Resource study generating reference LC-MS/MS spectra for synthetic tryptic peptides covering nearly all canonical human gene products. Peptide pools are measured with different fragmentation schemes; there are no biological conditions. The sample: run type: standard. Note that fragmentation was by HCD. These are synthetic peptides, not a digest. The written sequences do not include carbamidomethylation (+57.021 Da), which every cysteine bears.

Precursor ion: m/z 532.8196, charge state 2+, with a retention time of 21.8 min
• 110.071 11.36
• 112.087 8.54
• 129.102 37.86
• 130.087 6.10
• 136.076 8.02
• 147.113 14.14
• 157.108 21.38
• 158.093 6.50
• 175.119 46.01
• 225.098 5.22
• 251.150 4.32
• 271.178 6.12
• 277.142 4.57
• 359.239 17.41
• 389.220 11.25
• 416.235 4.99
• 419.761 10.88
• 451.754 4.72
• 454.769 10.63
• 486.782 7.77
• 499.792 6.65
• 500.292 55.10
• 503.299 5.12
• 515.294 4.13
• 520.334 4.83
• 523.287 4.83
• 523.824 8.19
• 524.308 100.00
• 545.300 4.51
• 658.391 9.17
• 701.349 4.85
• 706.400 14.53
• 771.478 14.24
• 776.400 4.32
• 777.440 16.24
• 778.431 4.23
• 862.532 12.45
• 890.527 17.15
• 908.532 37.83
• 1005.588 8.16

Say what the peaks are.
imm H at 110.071; imm R-17 at 112.087; y1-18 at 157.108; y1-17 at 158.093; y1 at 175.119; int(HL) at 251.150; y2-17 at 271.178; b2-17 at 277.142; y3 at 359.239; b7^2+ at 389.220; y8^2+ at 454.769; b4 at 520.334; prec-18^2+ at 523.824; prec-17^2+ at 524.308; y5 at 545.300; y6 at 658.391; b6 at 706.400; y7 at 771.478; b7 at 777.440; a8 at 862.532; b8 at 890.527; y8 at 908.532

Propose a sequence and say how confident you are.
  RHLLGEALR, 0.99